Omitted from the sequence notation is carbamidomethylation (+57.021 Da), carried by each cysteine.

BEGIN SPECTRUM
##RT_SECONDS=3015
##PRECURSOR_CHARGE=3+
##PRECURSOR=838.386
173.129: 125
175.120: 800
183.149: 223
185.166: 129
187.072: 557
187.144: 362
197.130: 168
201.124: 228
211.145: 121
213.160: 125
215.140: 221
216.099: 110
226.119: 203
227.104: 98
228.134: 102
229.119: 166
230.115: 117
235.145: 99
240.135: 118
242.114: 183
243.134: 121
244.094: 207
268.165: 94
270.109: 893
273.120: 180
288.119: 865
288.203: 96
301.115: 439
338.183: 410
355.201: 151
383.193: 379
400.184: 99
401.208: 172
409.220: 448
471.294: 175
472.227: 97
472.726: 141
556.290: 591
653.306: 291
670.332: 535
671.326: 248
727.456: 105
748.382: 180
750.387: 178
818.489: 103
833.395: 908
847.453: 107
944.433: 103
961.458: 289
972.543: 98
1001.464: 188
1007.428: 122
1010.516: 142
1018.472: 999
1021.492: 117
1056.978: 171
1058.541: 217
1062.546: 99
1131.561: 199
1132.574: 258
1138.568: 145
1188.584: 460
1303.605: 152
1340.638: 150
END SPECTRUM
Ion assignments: 175.120 y1 +R, 338.183 y2 +Y, 409.220 y3 +A, 556.290 y4 +F, 670.332 y5 +N, 833.395 y6 +Y, 961.458 y7 +Q, 1018.472 y8 +G, 1131.561 y9 +L, 1188.584 y10 +G, 1303.605 y11 +D, 1007.428 y17 2+, 187.072 b2 +DA, 288.119 b3 +T, 401.208 b4 +I, 653.306 y5-NH3, 944.433 y7-NH3, 270.109 b3-H2O, 383.193 b4-H2O, 185.166 internal IV-CO, 187.144 internal TI-CO, 197.130 internal TI-H2O, 201.124 internal VE-CO, 213.160 internal IV, 215.140 internal TI, 216.099 internal TN, 228.134 internal GLG, 229.119 internal VE, 243.134 internal EL, 400.184 internal NDGL
Leading candidate: DATIVELTNDNDGLGQYNFAYR and an aluminium ion in place of three protons (+23.958 Da), position not fixed by the fragments
Assignment confidence: 0.90
Precursor neutral mass: 2512.136 Da

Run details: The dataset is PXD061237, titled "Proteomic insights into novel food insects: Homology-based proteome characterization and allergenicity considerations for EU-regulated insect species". Sample conditions: material: dried whole insect powder. Enzyme used for proteolysis: trypsin. Mass spectrometer used: Q Exactive HF.